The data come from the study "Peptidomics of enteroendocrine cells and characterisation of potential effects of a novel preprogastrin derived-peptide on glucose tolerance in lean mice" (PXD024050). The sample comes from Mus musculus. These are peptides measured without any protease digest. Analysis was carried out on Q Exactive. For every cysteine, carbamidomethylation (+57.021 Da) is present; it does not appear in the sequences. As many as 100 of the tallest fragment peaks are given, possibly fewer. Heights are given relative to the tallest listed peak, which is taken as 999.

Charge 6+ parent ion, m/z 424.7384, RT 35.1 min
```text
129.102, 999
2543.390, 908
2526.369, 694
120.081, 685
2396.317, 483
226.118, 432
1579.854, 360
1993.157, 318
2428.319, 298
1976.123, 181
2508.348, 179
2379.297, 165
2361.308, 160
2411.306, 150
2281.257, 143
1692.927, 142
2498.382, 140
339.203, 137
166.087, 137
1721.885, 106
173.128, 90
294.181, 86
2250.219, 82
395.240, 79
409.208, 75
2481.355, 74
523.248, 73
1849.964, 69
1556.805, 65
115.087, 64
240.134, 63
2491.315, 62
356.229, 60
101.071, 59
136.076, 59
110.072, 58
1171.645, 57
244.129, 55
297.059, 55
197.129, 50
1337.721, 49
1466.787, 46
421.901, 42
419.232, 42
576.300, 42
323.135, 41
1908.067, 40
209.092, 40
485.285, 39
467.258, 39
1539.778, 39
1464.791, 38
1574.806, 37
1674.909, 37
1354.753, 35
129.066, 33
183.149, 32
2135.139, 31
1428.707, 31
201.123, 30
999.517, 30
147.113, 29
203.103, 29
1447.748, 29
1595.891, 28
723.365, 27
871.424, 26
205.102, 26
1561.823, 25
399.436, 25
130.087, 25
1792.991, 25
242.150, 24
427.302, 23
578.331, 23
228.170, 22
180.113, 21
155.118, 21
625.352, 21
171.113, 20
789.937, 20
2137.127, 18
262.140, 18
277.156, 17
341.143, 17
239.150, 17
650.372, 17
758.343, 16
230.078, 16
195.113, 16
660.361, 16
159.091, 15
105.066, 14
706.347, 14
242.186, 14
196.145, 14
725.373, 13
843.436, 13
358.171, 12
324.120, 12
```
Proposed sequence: PQIQKVKSQEREQIKSLNDKF (confidence 0.99)
PTMs: none
Elemental formula: C111H187N33O35
Calculated mass: 2542.3867 Da
Share of listed intensity explained: 42%
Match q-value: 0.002
Source protein: Keratin, type II cytoskeletal 1 (Krt1, P04104)
Location: 179-199
Neutral mass: 2542.387 Da
Marked peaks:
101.071: Q immonium
120.081: F immonium
166.087: y1
209.092: b2-NH3
226.118: b2
277.156: y2-NH3
294.181: y2
339.203: b3
356.229: internal-QKV
358.171: internal-NDK
409.208: y3
421.901: precursor-NH3^6+
467.258: b4
523.248: y4
578.331: b5-NH3
706.347: y6-NH3
723.365: y6
1579.854: b13
1692.927: b14
1721.885: y14
1849.964: y15
1908.067: b16
2250.219: b19
2361.308: b20-NH3
2428.319: y20-H2O
2543.390: precursor